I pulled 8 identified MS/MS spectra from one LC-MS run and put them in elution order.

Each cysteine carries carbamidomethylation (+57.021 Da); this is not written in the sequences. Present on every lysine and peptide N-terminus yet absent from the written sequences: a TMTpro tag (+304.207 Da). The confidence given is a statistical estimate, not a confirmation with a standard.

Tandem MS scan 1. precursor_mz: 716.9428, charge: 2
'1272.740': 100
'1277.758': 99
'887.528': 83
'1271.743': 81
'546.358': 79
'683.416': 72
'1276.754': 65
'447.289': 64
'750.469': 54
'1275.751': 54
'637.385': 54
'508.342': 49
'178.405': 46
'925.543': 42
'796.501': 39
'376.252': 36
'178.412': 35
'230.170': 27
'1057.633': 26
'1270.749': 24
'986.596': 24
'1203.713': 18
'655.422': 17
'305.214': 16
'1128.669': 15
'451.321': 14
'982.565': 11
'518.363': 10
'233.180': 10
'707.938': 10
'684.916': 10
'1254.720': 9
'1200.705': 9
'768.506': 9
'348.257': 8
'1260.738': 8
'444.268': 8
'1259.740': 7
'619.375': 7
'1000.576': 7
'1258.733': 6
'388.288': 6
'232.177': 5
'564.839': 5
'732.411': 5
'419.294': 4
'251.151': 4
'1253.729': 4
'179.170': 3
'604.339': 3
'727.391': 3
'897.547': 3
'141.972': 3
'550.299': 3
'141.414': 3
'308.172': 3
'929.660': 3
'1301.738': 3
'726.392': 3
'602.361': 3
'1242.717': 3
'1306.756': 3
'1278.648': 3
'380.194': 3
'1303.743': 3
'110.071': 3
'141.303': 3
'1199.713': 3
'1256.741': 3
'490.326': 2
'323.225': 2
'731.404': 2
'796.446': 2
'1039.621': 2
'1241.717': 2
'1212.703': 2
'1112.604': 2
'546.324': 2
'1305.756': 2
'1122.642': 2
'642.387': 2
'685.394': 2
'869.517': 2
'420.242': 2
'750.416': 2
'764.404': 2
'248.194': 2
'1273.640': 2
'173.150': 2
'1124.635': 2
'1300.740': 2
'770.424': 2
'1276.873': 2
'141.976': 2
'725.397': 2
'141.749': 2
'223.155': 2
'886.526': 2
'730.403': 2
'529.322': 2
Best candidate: AAVHLEGK - secure, 99%
Intensity explained: 50% | Backbone bonds with an ion: 7 of 7 | Measured neutral mass: 1431.871 Da
Explained peaks:
  451.321 y1
  508.342 y2
  637.385 y3
  750.469 y4
  887.528 y5
  444.268 y5²⁺
  986.596 y6
  1057.633 y7
  529.322 y7²⁺
  376.252 b1
  447.289 b2
  546.358 b3
  683.416 b4
  796.501 b5
  925.543 b6
  982.565 b7
  619.375 y3-H2O
  869.517 y5-H2O
  1039.621 y7-H2O
  348.257 a1
  419.294 a2
  518.363 a3
  655.422 a4
  768.506 a5
  897.547 a6
  707.938 precursor-H2O²⁺
  223.155 HL-CO internal
  251.151 HL internal
  308.172 AVH internal
  380.194 HLE internal
  110.071 imm. H
  305.214 whole tag

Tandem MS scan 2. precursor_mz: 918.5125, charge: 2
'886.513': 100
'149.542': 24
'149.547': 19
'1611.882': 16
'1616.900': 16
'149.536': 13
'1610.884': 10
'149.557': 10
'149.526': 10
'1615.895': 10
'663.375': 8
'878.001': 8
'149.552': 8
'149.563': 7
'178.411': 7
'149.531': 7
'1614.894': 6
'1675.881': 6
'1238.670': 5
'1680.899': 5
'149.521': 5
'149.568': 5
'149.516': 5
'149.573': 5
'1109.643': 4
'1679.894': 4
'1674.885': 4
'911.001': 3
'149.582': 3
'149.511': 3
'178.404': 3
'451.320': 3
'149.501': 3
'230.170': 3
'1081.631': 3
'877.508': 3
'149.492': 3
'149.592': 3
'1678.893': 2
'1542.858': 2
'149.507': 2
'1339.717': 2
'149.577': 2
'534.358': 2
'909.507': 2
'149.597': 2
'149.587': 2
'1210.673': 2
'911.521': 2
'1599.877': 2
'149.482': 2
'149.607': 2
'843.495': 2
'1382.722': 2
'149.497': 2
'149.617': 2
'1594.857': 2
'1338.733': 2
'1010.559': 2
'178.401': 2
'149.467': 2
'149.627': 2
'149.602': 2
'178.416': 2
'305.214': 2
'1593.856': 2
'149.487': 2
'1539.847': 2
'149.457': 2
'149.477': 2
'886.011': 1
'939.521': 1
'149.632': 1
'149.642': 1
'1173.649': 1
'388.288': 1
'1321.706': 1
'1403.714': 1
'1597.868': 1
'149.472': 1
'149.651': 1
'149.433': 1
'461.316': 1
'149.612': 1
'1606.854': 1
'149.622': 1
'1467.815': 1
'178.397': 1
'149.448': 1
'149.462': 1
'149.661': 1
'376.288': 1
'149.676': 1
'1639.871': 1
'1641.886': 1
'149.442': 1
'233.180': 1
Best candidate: RSDLYAVEM(+15.99)K - probable, 90%
Intensity explained: 30% | Backbone bonds with an ion: 6 of 9 | Measured neutral mass: 1835.010 Da
Explained peaks:
  451.320 y1
  1173.649 y7
  461.316 b1
  663.375 b3
  939.521 b5
  1010.559 b6
  1238.670 b8
  534.358 y2-CH4SO
  1321.706 b9-CH4SO
  911.521 a5
  1210.673 a8
  886.513 precursor-CH4SO²⁺
  909.507 precursor-H2O²⁺
  305.214 whole tag

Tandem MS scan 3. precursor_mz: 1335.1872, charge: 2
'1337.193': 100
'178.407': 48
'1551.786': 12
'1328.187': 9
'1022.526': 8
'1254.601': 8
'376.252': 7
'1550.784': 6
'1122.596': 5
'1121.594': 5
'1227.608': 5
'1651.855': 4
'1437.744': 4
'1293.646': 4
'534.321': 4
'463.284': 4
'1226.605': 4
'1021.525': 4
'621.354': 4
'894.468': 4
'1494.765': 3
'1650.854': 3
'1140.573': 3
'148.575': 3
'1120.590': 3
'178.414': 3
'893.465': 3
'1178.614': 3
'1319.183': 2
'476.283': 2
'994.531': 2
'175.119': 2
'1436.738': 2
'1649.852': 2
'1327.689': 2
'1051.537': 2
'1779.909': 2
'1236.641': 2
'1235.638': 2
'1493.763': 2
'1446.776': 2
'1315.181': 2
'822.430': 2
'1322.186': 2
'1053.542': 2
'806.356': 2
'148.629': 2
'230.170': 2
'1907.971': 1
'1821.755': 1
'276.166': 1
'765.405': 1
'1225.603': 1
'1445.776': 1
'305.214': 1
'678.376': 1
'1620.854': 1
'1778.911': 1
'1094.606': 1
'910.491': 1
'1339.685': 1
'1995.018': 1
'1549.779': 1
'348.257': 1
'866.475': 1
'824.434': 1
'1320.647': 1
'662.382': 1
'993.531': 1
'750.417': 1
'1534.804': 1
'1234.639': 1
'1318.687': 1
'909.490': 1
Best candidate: ASASGSGAQVGGPISSGSSASSVTVTR - probable, 90%
Intensity explained: 14% | Backbone bonds with an ion: 17 of 26 | Measured neutral mass: 2668.360 Da
Explained peaks:
  175.119 y1
  276.166 y2
  476.283 y4
  662.382 y6
  1051.537 y11
  1225.603 y13
  1549.779 y17
  376.252 b1
  463.284 b2
  534.321 b3
  621.354 b4
  678.376 b5
  765.405 b6
  822.430 b7
  893.465 b8
  1021.525 b9
  1120.590 b10
  1234.639 b12
  348.257 a1
  993.531 a9
  305.214 whole tag

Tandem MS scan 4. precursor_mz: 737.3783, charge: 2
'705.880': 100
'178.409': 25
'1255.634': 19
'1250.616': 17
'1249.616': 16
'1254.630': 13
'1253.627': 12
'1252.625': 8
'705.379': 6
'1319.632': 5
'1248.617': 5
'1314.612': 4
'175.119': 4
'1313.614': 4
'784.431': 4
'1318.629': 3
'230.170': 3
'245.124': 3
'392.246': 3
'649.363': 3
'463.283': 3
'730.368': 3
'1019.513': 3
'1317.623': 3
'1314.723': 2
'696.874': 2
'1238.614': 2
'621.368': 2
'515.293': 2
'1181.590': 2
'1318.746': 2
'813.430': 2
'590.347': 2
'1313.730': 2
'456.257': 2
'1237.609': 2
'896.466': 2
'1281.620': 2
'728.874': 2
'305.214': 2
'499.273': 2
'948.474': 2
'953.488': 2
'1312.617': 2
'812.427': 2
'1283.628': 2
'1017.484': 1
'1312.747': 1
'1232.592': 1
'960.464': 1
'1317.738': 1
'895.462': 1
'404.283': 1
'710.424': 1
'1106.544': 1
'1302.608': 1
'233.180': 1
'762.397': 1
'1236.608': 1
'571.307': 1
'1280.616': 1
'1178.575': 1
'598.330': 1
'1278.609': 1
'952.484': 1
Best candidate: SAWYM(+15.99)GPVSR - probable, 90%
Intensity explained: 12% | Backbone bonds with an ion: 6 of 9 | Measured neutral mass: 1472.742 Da
Explained peaks:
  175.119 y1
  515.293 y5
  392.246 b1
  463.283 b2
  649.363 b3
  812.427 b4
  245.124 y2-NH3
  598.330 y6-CH4SO
  895.462 b5-CH4SO
  952.484 b6-CH4SO
  1281.620 b9-H2O
  621.368 a3
  784.431 a4
  705.379 precursor-CH4SO²⁺
  305.214 whole tag

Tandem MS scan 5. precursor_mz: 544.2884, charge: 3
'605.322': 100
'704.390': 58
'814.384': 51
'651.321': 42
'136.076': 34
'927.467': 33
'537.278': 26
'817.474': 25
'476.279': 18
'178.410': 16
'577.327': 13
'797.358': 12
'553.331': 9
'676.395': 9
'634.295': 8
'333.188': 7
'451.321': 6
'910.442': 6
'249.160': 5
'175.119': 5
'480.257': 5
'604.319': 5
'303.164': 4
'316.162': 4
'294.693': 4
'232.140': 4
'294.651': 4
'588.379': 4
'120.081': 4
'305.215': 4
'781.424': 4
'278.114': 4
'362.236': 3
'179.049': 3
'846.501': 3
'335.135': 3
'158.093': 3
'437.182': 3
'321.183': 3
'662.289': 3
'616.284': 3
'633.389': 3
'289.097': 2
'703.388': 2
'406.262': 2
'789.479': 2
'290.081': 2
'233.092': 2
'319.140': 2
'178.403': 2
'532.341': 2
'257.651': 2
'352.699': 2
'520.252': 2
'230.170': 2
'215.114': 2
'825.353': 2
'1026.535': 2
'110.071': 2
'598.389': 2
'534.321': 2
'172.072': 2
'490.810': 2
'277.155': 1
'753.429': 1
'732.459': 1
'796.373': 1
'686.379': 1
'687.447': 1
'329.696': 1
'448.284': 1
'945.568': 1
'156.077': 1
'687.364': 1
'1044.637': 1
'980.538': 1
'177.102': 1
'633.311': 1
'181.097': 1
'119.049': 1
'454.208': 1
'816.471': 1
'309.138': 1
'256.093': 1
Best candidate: GNEVLYNGFTGR - secure, 99%
Intensity explained: 81% | Backbone bonds with an ion: 11 of 11 | Measured neutral mass: 1629.843 Da
Explained peaks:
  175.119 y1
  232.140 y2
  333.188 y3
  480.257 y4
  537.278 y5
  651.321 y6
  814.384 y7
  927.467 y8
  1026.535 y9
  362.236 b1
  476.279 b2
  605.322 b3
  704.390 b4
  817.474 b5
  980.538 b6
  158.093 y1-NH3
  215.114 y2-NH3
  316.162 y3-NH3
  520.252 y5-NH3
  633.311 y6-H2O
  634.295 y6-NH3
  796.373 y7-H2O
  797.358 y7-NH3
  910.442 y8-NH3
  686.379 b4-H2O
  687.364 b4-NH3
  448.284 a2
  577.327 a3
  676.395 a4
  789.479 a5
  172.072 NG internal
  249.160 LY-CO internal
  277.155 LY internal
  278.114 YN internal
  319.140 NGF internal
  335.135 YNG internal
  120.081 imm. F
  136.076 imm. Y
  305.215 whole tag

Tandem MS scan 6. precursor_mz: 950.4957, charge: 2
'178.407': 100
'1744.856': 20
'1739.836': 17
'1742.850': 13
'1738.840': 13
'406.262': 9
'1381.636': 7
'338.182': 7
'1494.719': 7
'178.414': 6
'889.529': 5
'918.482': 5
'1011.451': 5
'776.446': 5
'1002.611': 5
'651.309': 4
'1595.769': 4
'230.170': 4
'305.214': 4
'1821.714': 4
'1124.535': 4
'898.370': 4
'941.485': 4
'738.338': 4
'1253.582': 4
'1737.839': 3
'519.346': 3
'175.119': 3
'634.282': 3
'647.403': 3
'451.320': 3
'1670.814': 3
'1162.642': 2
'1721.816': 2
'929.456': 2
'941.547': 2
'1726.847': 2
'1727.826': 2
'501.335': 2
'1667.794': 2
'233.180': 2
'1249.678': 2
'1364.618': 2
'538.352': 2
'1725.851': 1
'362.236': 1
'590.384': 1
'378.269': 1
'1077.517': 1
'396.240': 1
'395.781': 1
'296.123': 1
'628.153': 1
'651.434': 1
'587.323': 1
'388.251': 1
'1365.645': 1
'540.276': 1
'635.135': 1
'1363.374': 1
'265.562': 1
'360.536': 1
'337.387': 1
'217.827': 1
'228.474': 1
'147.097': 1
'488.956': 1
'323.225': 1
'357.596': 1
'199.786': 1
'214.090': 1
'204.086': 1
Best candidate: TIQELLCSPSEYR - secure, 99%
Intensity explained: 30% | Backbone bonds with an ion: 10 of 12 | Measured neutral mass: 1898.977 Da
Explained peaks:
  175.119 y1
  338.182 y2
  651.309 y5
  738.338 y6
  898.370 y7
  1011.451 y8
  1124.535 y9
  1253.582 y10
  1381.636 y11
  1494.719 y12
  406.262 b1
  519.346 b2
  647.403 b3
  776.446 b4
  889.529 b5
  1002.611 b6
  1162.642 b7
  1249.678 b8
  1725.851 b12
  634.282 y5-NH3
  1364.618 y11-NH3
  501.335 b2-H2O
  378.269 a1
  941.485 precursor-H2O²⁺
  305.214 whole tag
  1726.847 b12 M+1

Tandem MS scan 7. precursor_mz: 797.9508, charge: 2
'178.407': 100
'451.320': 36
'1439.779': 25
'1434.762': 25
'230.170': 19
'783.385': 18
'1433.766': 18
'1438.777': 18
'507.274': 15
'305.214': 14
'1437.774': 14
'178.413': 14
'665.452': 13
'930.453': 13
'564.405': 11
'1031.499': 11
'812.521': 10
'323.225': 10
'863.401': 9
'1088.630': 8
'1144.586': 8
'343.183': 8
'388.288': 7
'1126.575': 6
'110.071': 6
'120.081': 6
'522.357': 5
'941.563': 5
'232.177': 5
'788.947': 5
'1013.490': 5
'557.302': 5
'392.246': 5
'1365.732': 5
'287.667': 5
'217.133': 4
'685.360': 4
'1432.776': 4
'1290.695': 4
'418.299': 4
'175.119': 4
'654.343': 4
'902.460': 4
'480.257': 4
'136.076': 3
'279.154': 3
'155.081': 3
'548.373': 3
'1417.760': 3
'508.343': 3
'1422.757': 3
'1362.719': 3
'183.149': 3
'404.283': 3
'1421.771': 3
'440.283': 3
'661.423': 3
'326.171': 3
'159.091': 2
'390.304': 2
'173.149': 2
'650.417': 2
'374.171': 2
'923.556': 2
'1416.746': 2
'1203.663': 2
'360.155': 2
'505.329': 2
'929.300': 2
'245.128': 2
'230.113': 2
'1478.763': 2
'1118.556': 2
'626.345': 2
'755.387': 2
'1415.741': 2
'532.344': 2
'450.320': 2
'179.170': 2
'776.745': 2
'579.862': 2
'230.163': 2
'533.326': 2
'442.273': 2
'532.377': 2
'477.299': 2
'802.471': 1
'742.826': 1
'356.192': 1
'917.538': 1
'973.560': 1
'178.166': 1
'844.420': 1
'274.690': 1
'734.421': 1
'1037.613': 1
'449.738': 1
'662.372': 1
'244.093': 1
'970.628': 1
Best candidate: SDFEFTLK - secure, 99%
Intensity explained: 32% | Backbone bonds with an ion: 7 of 7 | Measured neutral mass: 1593.887 Da
Explained peaks:
  451.320 y1
  564.405 y2
  665.452 y3
  812.521 y4
  941.563 y5
  1088.630 y6
  1203.663 y7
  392.246 b1
  507.274 b2
  654.343 b3
  783.385 b4
  930.453 b5
  1031.499 b6
  1144.586 b7
  923.556 y5-H2O
  1013.490 b6-H2O
  1126.575 b7-H2O
  626.345 a3
  755.387 a4
  902.460 a5
  788.947 precursor-H2O²⁺
  120.081 imm. F
  305.214 whole tag

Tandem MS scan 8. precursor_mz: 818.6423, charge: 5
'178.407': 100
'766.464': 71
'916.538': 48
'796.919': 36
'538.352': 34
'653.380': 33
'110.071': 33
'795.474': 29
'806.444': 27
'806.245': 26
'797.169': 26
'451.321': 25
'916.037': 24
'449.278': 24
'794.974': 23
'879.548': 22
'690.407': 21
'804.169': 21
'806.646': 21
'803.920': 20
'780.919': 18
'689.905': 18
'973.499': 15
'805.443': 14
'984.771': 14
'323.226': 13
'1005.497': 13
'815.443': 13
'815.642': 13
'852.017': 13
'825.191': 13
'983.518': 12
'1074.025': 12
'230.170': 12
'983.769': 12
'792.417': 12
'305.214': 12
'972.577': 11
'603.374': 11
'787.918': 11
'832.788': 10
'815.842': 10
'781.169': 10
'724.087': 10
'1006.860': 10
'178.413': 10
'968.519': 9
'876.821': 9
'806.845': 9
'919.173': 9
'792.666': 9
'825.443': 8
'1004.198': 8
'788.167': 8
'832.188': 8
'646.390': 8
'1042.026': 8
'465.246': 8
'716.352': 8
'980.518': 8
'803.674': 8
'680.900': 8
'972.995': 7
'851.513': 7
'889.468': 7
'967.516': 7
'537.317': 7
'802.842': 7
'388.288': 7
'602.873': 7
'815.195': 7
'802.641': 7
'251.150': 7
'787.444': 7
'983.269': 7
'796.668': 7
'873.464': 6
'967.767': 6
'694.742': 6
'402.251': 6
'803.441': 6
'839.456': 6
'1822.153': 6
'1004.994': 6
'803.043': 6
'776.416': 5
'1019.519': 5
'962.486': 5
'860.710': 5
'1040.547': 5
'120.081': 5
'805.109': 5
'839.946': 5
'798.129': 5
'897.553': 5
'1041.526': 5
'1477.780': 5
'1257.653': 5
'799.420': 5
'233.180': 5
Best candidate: CKPPLSSPILELHSEDTLQM(+15.99)DGHILDSK - secure, 99%
Intensity explained: 39% | Backbone bonds with an ion: 16 of 27 | Measured neutral mass: 4088.175 Da
Explained peaks:
  451.321 y1
  538.352 y2
  653.380 y3
  766.464 y4
  879.548 y5
  537.317 y7²⁺
  1004.994 y15²⁺
  962.486 y23³⁺
  465.246 b1
  897.553 b2
  449.278 b2²⁺
  602.873 b5²⁺
  646.390 b6²⁺
  689.905 b7²⁺
  794.974 b9²⁺
  851.513 b10²⁺
  916.037 b11²⁺
  972.577 b12²⁺
  972.995 y15-CH4SO²⁺
  680.900 b7-H2O²⁺
  110.071 imm. H
  305.214 whole tag
  690.407 b7²⁺ M+1
  795.474 b9²⁺ M+1
  852.017 b10²⁺ M+1
  916.538 b11²⁺ M+1
  973.499 y15-CH4SO²⁺ M+1

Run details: The sample was taken from Homo sapiens. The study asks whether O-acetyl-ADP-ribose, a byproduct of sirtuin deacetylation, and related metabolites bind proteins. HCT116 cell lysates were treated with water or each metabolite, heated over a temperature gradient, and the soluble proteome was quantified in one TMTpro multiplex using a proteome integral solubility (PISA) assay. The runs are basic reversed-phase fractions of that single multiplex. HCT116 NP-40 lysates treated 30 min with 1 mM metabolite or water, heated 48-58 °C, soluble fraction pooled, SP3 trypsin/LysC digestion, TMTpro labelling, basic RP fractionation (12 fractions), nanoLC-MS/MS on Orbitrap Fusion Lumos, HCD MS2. The proteins underwent trypsin digestion. Measured on Orbitrap Fusion Lumos (HCD).